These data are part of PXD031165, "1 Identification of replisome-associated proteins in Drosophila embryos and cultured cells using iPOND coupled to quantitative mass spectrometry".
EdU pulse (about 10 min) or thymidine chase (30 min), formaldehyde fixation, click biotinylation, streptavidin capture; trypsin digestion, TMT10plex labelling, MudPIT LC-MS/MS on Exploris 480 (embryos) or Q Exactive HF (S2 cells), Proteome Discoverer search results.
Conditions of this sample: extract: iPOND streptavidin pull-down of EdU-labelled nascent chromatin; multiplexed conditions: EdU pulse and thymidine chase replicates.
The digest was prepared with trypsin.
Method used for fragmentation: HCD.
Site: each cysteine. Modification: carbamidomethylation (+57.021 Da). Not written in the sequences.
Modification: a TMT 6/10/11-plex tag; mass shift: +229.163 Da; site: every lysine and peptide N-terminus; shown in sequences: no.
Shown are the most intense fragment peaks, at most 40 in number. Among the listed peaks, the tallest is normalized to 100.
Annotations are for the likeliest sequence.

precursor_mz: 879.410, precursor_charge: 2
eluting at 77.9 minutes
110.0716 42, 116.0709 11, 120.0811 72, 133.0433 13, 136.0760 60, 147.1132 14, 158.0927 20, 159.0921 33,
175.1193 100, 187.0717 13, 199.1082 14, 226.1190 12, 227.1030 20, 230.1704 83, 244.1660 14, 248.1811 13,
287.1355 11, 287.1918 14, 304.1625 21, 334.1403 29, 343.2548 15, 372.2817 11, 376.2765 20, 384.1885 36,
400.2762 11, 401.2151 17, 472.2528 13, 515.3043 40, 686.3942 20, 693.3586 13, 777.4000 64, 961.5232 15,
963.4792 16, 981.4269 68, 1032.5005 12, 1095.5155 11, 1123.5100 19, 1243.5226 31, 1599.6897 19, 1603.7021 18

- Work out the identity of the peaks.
  120.0811 imm. F; 133.0433 imm. C(cam); 136.0760 imm. Y; 158.0927 y1-NH3; 159.0921 imm. W; 175.1193 y1; 199.1082 int. PE-CO; 227.1030 int. PE; 230.1704 cleaved tag; 287.1355 y2-NH3; 287.1918 b1; 304.1625 y2; 372.2817 a2; 384.1885 y3-NH3; 400.2762 b2; 401.2151 y3; 472.2528 y4; 515.3043 b3; 777.4000 b5; 963.4792 b6; 981.4269 y7; 1095.5155 a7; 1123.5100 b7; 1243.5226 y9

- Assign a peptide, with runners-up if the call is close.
  GLDFDWCYAPER (prob. 99%)

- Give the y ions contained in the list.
  y1, y2, y3, y4, y7 and y9.

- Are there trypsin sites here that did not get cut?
  None.